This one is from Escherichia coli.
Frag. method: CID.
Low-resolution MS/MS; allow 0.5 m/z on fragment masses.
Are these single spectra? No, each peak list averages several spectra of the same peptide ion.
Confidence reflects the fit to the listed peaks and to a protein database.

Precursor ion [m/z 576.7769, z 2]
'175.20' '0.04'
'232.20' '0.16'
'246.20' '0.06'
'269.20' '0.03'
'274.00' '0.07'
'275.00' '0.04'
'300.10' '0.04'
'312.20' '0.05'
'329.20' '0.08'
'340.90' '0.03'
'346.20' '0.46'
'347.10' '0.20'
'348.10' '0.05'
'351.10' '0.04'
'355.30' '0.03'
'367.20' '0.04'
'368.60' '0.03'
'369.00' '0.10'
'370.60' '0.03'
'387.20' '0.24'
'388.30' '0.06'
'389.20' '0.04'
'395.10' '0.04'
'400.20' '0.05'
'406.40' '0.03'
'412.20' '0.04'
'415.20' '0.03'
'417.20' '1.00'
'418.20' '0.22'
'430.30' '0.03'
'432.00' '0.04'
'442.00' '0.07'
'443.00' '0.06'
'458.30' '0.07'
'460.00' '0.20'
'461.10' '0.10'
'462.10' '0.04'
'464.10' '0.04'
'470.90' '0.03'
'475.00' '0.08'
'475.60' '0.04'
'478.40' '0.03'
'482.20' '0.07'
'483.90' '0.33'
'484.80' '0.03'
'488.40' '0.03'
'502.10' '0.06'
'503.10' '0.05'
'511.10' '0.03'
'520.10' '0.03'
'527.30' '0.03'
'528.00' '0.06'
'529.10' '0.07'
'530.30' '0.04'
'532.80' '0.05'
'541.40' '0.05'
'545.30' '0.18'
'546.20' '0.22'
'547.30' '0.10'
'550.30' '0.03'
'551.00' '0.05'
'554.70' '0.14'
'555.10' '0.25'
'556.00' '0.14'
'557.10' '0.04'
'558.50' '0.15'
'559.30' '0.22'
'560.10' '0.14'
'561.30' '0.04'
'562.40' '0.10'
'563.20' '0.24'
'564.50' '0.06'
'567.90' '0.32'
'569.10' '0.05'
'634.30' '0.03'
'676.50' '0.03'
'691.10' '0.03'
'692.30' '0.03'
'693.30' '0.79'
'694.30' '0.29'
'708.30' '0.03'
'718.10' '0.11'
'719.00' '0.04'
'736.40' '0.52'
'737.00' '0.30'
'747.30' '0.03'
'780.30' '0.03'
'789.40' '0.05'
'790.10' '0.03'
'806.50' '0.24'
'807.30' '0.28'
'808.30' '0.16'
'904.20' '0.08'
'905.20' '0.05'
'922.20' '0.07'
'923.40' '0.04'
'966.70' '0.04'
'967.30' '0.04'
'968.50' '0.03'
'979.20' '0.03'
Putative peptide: ADC[+57.0215]LLYANGR
Estimated probability: 0.99
Modified residues: carbamidomethylation on C3; Formula: C48H77N15O16S; Calculated monoisotopic mass: 1151.5393 Da; Bond coverage: 7 of 9; Taxon: Escherichia coli; Order not fixed by the main ion series: A1-D2, L5-Y6
Matched peaks: 175.20 y1; 232.20 y2; 346.20 y3; 400.20 y4-NH3; 417.20 y4; 418.20 y4+i; 460.00 b4; 483.90 y8²⁺; 545.30 a5; 563.20 y5-NH3; 567.90 precursor-H2O²⁺; 693.30 y6; 694.30 y6+i; 736.40 b6; 806.50 y7; 807.30 b7; 808.30 b7+i